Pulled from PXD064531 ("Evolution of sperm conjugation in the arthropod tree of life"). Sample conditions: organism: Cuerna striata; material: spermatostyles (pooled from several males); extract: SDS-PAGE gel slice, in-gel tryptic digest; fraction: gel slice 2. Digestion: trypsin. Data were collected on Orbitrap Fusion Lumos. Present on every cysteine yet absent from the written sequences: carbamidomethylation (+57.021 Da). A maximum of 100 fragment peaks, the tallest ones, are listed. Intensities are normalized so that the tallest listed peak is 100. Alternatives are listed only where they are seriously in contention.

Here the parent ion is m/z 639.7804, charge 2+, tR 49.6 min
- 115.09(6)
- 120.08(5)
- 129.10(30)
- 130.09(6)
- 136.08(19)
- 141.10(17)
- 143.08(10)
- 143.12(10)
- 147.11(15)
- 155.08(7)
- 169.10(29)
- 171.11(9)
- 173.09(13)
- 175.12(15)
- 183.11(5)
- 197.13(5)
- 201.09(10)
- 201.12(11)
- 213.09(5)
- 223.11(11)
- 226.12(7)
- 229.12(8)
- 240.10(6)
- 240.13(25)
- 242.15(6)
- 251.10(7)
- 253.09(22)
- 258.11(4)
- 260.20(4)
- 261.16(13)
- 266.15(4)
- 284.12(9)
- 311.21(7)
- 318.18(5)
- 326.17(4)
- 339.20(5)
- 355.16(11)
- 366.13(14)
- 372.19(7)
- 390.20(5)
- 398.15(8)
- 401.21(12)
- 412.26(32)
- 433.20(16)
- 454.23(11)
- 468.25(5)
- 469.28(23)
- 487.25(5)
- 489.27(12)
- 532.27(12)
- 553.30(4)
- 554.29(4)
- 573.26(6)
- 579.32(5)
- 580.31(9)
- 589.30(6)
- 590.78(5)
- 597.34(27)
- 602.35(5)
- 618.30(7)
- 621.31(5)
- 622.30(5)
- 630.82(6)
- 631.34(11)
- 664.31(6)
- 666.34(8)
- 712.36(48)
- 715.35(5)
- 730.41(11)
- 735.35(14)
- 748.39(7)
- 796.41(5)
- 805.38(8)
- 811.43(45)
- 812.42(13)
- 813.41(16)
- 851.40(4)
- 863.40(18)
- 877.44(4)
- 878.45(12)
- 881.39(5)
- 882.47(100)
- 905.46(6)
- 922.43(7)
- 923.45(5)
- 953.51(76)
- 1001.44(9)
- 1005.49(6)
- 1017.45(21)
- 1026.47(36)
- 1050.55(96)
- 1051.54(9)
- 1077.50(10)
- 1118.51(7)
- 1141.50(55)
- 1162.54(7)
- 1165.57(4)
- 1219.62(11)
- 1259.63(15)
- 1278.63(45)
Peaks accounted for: 136.08 imm. Y, 175.12 y1, 253.09 b2, 398.15 b3-H2O, 664.31 y4, 735.35 y5, 863.40 y6, 1026.47 y7, 1141.50 y8
Peptide: HDYQAYYYR
Assignment confidence: 90%
Other contenders: n/a
Modifications: none; Monoisotopic mass: 1277.5465 Da; Mass error: -0.2 ppm; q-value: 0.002